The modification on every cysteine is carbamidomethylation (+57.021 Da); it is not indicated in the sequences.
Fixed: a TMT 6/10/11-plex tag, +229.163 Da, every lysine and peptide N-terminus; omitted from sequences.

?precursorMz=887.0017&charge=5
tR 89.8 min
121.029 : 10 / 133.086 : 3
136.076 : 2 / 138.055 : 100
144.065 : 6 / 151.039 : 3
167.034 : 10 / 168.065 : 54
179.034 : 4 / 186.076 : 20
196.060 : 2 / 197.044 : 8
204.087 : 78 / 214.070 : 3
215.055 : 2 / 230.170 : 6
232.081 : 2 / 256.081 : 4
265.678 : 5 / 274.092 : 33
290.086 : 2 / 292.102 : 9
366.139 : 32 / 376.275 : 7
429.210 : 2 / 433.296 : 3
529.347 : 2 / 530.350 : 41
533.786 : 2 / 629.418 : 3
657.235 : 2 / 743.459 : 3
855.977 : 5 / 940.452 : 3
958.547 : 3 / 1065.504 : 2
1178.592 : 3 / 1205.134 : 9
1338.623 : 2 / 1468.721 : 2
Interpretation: NSSLCALCIGSANVPGK, glycosylated (about 2223 Da of glycan, composition uncertain), taking the precursor as the M+2 isotope peak 0.90
Labelled peaks: 376.275 is y1 +K; 433.296 is y2 +G; 530.350 is y3 +P; 265.678 is y3++; 629.418 is y4 +V; 743.459 is y5 +N; 958.547 is y8 +GSA; 138.055 is oxonium HexNAc fragment; 144.065 is oxonium HexNAc fragment; 168.065 is oxonium HexNAc-2H2O; 186.076 is oxonium HexNAc-H2O; 204.087 is oxonium HexNAc; 366.139 is oxonium HexHexNAc; 1205.134 is Y1++; 1468.721 is Y4++; 230.170 is cleaved tag

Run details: In terms of species, the sample is from Canis lupus familiaris. Experimental condition: material: cerebrospinal fluid; multiplexed groups: intervertebral disc herniation and healthy control, with pooled internal standard. The protease used was trypsin. These spectra were measured on Q Exactive Plus.